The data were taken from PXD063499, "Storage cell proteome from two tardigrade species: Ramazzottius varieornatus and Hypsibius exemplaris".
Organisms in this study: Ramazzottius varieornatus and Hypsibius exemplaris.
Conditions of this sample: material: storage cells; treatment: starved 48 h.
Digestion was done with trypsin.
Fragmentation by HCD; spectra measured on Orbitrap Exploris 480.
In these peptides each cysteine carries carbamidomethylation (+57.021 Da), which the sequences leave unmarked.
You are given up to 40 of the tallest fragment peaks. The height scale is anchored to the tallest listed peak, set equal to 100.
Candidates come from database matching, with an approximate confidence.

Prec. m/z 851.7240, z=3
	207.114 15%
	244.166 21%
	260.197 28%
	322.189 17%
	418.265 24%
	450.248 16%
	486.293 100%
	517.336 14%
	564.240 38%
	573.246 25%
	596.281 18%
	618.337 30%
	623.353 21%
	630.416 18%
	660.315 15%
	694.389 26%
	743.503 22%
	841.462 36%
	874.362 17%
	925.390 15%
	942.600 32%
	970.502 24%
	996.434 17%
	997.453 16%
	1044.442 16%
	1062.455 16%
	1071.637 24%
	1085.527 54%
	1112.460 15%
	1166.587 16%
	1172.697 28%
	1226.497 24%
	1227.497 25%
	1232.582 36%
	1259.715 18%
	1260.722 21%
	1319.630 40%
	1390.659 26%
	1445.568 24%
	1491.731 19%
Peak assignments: y2 = 260.197, y4 = 486.293, y5 = 623.353, y6 = 694.389, y7 = 841.462, y8 = 970.502, y9 = 1085.527, y10 = 1232.582, y11 = 1319.630, y11^2 = 660.315, y12 = 1390.659, y13 = 1491.731, b6 = 596.281, b8 = 874.362, b10 = 1062.455, b10-H2O = 1044.442
Rank 1: APNQGQYDSTTASFDEFAHPELK
P(correct): 99%
Calculated monoisotopic mass: 2552.1456 Da
Bond coverage: 13 of 22
Taxon: Ramazzottius varieornatus
Residues the ladder does not order: A1-Q6, Y7-D8, S9-T10, P20-E21, L22-K23